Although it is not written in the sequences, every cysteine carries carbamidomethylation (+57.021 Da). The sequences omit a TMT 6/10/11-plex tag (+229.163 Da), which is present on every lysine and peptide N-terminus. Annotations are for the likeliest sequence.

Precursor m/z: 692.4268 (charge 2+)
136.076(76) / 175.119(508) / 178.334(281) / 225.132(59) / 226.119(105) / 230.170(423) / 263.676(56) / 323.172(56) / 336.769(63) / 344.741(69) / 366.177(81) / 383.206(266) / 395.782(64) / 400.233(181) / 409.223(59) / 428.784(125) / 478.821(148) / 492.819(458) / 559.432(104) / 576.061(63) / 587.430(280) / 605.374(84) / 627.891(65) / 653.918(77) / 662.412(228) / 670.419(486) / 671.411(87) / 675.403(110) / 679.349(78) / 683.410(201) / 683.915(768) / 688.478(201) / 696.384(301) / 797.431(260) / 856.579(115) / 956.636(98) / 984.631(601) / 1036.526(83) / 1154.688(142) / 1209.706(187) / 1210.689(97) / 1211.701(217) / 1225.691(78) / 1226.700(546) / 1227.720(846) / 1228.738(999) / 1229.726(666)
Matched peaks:
y(1): 175.119
y(3): 400.233
y(6): 696.384
y(7): 797.431
b(1): 587.430
b(2): 688.478
b(4): 856.579
b(4)++: 428.784
b(5): 984.631
b(5)++: 492.819
b(7)++: 605.374
y(3)-NH3: 383.206
y(6)-NH3: 679.349
a(1): 559.432
a(5): 956.636
precursor-NH3++: 683.915
QP internal: 226.119
tag ion: 230.170
Candidate sequences:
  KTPAQPQR	95%
PTMs: only the fixed ones; Chemical formula: C55[13C]8H108N16[15N]2O16; Monoisotopic mass: 1382.8400 Da; Bonds covered: 5 of 7; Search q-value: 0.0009; Source protein: Targeting protein for Xklp2 (TPX2, Q9ULW0); Residues: 112-119; Organism: Homo sapiens; Residues whose order the peaks leave open: P3-A4, P6-Q7

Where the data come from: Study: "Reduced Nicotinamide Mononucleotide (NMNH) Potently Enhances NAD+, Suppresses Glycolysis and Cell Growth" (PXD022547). Species sampled: Homo sapiens. Sample conditions: material: cultured cells. Proteins were digested with trypsin. Recorded with HCD fragmentation (instrument: Orbitrap Fusion Lumos).